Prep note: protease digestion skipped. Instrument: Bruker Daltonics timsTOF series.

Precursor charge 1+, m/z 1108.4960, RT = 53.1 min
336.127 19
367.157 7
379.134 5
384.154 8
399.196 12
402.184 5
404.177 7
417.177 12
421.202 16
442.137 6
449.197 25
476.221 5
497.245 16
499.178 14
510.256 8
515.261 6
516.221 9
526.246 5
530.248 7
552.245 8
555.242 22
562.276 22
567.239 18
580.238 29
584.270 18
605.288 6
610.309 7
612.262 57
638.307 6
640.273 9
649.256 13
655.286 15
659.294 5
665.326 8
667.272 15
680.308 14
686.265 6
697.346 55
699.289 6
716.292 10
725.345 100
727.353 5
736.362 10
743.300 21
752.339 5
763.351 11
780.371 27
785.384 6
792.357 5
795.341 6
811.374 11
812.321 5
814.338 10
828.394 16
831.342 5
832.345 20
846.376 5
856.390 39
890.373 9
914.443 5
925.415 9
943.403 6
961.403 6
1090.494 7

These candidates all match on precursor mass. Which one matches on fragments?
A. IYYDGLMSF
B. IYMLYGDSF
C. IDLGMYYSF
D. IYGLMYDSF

Choice A (IYYDGLMSF). b and y ions matched in the spectrum: 8 for A, 3 for B, 3 for C and 3 for D.

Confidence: secure, 99%
Identified fragments: y3 at 384.154, int DGLM at 417.177, int YDGL at 449.197, y4 at 497.245, int YYDG at 499.178, b4 at 555.242, a5 at 584.270, b5 at 612.262, a6 at 697.346, b6 at 725.345, y7-H2O at 814.338, a7 at 828.394, y7 at 832.345, b7 at 856.390, b8-H2O at 925.415, b8 at 943.403, precursor-H2O at 1090.494